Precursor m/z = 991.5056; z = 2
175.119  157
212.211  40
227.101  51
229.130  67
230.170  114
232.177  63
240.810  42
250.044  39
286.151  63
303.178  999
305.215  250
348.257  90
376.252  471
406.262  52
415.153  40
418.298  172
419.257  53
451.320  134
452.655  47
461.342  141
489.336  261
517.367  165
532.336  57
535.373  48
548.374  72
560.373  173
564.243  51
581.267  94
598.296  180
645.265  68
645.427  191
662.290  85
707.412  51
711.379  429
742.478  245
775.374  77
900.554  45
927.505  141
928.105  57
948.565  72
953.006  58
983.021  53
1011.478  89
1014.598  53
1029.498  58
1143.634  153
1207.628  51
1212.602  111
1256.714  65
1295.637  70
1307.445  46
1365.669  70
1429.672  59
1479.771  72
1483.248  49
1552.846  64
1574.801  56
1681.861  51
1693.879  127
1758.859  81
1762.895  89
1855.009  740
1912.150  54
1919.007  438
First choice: [TMTpro]-AIAM[Oxidation]SLGQDIPM[Oxidation]DQR, 0.99
Chemical formula: C76[13C]7H141N21[15N]2O28S2
Calculated mass: 1980.9933 Da
Error: +1.7 ppm
Share of listed intensity explained: 45%
Bond coverage: 8 of 14
Protein: E3 ubiquitin-protein ligase HUWE1 (Huwe1, Q7TMY8)
Precursor neutral mass: 1980.997 Da
Peak labels:
175.12  y1
286.15  y2-NH3
303.18  y2
305.22  intact tag
348.26  a1
376.25  b1
461.34  a2
489.34  b2
560.37  b3
598.30  y5-CH4SO
645.27  y5-NH3
662.29  y5
707.41  b4
711.38  y6-CH4SO
775.37  y6
1143.63  b9-CH4SO
1207.63  b9
1256.71  b10-CH4SO
1429.67  y13-CH4SO

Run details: The material is from Mus musculus. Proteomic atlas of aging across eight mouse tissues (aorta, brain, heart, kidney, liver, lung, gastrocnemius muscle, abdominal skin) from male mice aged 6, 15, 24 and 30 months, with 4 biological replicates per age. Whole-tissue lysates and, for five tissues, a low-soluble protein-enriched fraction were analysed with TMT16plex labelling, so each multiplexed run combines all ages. Recorded for this sample: strain: C57BL/6J; genotype: wild type; mixed in run: ages 6, 15, 24 and 30 months. The enzyme used for digestion was trypsin. Mass spectrometer: Orbitrap Fusion Lumos.